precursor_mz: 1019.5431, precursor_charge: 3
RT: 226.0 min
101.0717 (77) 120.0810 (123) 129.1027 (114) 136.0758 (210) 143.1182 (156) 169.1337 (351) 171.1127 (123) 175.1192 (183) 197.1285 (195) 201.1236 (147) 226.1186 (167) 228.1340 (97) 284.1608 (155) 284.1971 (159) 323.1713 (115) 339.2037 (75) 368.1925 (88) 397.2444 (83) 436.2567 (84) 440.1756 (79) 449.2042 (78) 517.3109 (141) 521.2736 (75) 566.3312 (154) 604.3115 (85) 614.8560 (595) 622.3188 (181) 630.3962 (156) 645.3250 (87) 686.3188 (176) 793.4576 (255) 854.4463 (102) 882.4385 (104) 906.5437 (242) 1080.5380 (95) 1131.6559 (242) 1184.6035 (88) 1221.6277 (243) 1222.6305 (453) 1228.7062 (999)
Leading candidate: GLLSQPGPSSLM(ox)PVLGYDPPQLYLTQLR, highly likely
Monoisotopic mass: 3055.6052 Da | Precursor mass error: +0.7 ppm | Explained intensity: 75% | Protein's organism: Homo sapiens | Observed mass: 3055.607 Da | Order taken from the database: G1-L2, S4-M12, P13-D18, P20-Q21, T25-L27
Annotation: y1 at 175.1192 | y4 at 517.3109 | y5 at 630.3962 | y6 at 793.4576 | y7 at 906.5437 | y9 at 1131.6559 | y9²⁺ at 566.3312 | y10 at 1228.7062 | y10²⁺ at 614.8560 | b2 at 171.1127 | b3 at 284.1971 | b12 at 1184.6035 | y22-NH3²⁺ at 1222.6305 | a2 at 143.1182 | PV-CO internal at 169.1337 | PV internal at 197.1285 | LS internal at 201.1236 | QP internal at 226.1186 | PPQ internal at 323.1713 | PQL internal at 339.2037 | PPQL internal at 436.2567 | LGYD internal at 449.2042 | PVLGYD internal at 645.3250 | imm(Q) at 101.0717 | imm(Y) at 136.0758

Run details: The material is from Homo sapiens. Sample conditions: strain: primary human umbilical vein endothelial cells (HUVEC); material: cells; extract: nuclear protein fraction; treatment: untreated control; method: Q Exactive, data-dependent label-free. Digestion enzyme: trypsin. Dissociation method: HCD.